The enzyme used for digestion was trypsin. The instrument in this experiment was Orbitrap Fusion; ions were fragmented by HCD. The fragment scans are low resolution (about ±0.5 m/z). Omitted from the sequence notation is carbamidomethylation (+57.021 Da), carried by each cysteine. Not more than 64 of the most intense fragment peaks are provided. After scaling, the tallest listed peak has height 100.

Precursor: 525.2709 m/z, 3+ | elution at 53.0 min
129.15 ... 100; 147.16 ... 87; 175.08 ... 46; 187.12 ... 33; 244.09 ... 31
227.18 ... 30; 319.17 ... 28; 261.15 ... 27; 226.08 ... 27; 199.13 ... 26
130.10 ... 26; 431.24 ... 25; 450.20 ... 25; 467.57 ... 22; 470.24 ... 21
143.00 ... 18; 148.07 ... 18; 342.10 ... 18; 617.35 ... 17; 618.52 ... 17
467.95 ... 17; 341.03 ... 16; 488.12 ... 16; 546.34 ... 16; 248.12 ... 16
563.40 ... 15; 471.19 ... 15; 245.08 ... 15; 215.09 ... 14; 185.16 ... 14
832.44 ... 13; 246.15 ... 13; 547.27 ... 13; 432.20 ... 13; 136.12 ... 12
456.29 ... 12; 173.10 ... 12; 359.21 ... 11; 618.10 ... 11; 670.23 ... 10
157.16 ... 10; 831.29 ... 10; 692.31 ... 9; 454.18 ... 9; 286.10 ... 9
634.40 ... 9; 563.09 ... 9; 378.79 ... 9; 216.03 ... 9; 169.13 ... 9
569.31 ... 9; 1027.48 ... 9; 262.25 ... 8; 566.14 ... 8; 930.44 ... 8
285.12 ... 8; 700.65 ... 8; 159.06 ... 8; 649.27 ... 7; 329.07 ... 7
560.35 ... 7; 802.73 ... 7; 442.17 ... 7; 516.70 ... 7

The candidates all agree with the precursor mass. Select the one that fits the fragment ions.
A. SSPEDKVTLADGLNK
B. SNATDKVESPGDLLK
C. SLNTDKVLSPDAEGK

It's A: SSPEDKVTLADGLNK. The counts of b and y ions that match are 10 for A, 5 for B and 1 for C.

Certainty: almost certain
Fragment annotation:
y1: 147.16
y2: 261.15
y4: 431.24
y5: 546.34
y6: 617.35
y9: 930.44
y13^2+: 700.65
y13^3+: 467.57
b2: 175.08
y1-H2O: 129.15
b2-H2O: 157.16
b9-H2O^2+: 470.24
b11-H2O^2+: 563.40
a3: 244.09